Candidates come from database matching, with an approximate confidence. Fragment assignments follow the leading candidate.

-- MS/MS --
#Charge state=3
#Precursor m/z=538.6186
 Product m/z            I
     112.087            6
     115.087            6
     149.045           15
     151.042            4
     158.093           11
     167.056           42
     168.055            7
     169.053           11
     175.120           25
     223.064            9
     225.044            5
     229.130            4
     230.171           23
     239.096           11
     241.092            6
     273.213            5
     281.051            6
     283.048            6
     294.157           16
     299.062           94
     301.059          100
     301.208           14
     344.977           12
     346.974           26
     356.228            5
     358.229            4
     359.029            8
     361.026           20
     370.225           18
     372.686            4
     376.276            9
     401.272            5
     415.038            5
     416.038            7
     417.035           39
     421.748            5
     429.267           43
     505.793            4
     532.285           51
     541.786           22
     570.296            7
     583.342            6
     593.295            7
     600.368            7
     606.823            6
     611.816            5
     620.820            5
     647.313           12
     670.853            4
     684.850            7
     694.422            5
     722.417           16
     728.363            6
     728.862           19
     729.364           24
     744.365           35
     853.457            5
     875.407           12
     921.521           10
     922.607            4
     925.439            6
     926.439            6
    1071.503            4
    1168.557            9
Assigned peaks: 175.120 = y1; 532.285 = y5; 647.313 = y6; 744.365 = y7; 372.686 = y7(2+); 875.407 = y8; 593.295 = y11(2+); 301.208 = b1; 429.267 = b2; 583.342 = b4; 370.225 = b5(2+); 541.786 = b8(2+); 570.296 = b9(2+); 620.820 = b10(2+); 684.850 = b11(2+); 158.093 = y1-NH3; 229.130 = y2-NH3; 1071.503 = y10-NH3; 1168.557 = y11-NH3; 722.417 = b5-NH3; 853.457 = b6-NH3; 611.816 = b10-H2O(2+); 273.213 = a1; 401.272 = a2; 112.087 = imm. R-NH3; 230.171 = whole tag
Match: [TMT6plex]-AQPGRMPN[Deamidated]GTQAR - 0.99
Modifications: a TMT 6/10/11-plex tag on the N-terminus and deamidation on N8 | Formula: C63[13C]4H113N22[15N]O21S | Share of listed intensity explained: 38% | Bonds covered: 11 of 12 | From protein: Sushi domain-containing protein 2 (Susd2, Q9DBX3) | Location: 484-496 | Order taken from the database: P3-G4

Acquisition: The sample was obtained from Mus musculus. Sample conditions: strain: C57BL/6J; material: pancreatic islets.